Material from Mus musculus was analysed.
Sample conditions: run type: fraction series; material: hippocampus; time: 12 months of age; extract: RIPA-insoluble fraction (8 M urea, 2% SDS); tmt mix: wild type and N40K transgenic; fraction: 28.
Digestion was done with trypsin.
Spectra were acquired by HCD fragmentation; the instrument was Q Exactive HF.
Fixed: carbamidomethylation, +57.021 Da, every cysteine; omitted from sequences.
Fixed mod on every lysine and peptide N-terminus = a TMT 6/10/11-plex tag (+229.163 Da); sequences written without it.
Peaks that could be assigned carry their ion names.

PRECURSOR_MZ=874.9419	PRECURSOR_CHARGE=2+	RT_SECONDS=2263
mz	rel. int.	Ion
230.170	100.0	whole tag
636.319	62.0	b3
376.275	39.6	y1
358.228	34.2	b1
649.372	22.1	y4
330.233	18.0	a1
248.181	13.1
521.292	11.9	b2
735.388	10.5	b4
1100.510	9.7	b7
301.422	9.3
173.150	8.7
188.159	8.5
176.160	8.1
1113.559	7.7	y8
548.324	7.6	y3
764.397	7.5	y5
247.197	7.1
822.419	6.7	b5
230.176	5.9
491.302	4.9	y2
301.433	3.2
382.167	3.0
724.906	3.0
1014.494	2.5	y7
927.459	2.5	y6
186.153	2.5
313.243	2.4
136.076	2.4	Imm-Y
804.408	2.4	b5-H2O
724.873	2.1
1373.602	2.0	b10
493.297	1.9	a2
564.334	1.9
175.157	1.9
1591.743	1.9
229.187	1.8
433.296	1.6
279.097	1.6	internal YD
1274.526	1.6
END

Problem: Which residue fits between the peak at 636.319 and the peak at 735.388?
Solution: That is a gap of 99.069, so it matches valine (V) (residue mass 99.068).

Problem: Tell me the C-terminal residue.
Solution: It is lysine (K).

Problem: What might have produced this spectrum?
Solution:
1. QYDVSYDTGDK (confidence 0.99)

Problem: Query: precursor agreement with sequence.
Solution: By calculation the m/z is 874.9408, which means an error of +1.3 ppm.